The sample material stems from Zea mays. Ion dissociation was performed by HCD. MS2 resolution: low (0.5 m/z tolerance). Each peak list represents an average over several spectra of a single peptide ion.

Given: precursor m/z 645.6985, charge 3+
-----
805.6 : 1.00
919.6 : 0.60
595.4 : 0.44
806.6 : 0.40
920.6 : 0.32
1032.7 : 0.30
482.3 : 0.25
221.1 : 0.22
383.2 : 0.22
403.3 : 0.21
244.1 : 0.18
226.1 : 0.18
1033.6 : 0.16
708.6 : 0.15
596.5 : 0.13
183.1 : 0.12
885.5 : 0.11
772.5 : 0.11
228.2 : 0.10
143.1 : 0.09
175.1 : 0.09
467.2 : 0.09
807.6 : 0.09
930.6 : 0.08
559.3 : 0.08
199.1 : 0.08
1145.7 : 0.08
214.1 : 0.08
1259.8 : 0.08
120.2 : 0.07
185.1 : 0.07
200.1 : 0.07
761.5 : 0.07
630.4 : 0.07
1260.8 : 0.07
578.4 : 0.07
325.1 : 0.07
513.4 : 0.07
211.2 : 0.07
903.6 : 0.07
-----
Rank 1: AATFGEVNLLNPILVHAR
Posterior probability: 0.99
Other candidates: nothing close
Modified residues: none
Elemental formula: C88H143N25O24
Calculated mass: 1934.0738 Da
Matched intensity: 83%
Labelled peaks:
imm(F)	120.2
b2	143.1
y1	175.1
b3-18	226.1
y2-18	228.2
b3	244.1
y3	383.2
y7^2+	403.3
y4	482.3
b6-18	559.3
y5-17	578.4
y5	595.4
y5 iso1	596.5
y11^2+	630.4
y6	708.6
b8-18	772.5
y7	805.6
y7 iso1	806.6
b9-18	885.5
b9	903.6
y8	919.6
y8 iso1	920.6
y9	1032.7
y9 iso1	1033.6
y10	1145.7
y11	1259.8
y11 iso1	1260.8